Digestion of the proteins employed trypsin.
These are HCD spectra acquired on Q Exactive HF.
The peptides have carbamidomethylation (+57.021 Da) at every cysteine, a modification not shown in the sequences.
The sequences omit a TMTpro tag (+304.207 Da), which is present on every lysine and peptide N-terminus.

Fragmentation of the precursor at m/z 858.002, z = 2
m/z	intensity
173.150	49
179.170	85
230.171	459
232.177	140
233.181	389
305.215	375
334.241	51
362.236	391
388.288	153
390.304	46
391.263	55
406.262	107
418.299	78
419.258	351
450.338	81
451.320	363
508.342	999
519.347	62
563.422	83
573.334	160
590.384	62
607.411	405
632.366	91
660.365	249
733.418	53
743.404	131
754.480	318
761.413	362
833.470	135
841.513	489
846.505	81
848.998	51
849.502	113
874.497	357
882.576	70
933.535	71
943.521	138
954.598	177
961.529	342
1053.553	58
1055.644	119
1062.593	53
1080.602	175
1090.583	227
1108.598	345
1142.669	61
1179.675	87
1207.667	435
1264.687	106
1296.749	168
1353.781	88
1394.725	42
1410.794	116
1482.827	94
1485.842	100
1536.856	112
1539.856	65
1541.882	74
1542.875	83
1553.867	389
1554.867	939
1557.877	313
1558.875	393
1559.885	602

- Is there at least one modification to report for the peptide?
  No modification to report.

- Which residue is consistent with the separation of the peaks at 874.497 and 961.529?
  The residue matching the gap of 87.032 is serine (S), residue mass 87.032.

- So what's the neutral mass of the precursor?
  By the relation M = (m/z − 1.00728) × 2, M is 1713.989 Da.

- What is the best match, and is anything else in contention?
  GGPGSTLSFVGK
P(correct): 0.99

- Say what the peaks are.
  451.320 (y1) | 508.342 (y2) | 607.411 (y3) | 754.480 (y4) | 841.513 (y5) | 954.598 (y6) | 1055.644 (y7) | 1142.669 (y8) | 1296.749 (y10) | 1353.781 (y11) | 362.236 (b1) | 419.258 (b2) | 573.334 (b4) | 660.365 (b5) | 761.413 (b6) | 874.497 (b7) | 961.529 (b8) | 1108.598 (b9) | 1207.667 (b10) | 1264.687 (b11) | 590.384 (y3-NH3) | 743.404 (b6-H2O) | 943.521 (b8-H2O) | 1090.583 (b9-H2O) | 334.241 (a1) | 391.263 (a2) | 632.366 (a5) | 733.418 (a6) | 846.505 (a7) | 933.535 (a8) | 1080.602 (a9) | 1179.675 (a10) | 848.998 (precursor-H2O++) | 305.215 (tag ion)

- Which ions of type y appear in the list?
  y1, y2, y3, y4, y5, y6, y7, y8, y10 and y11.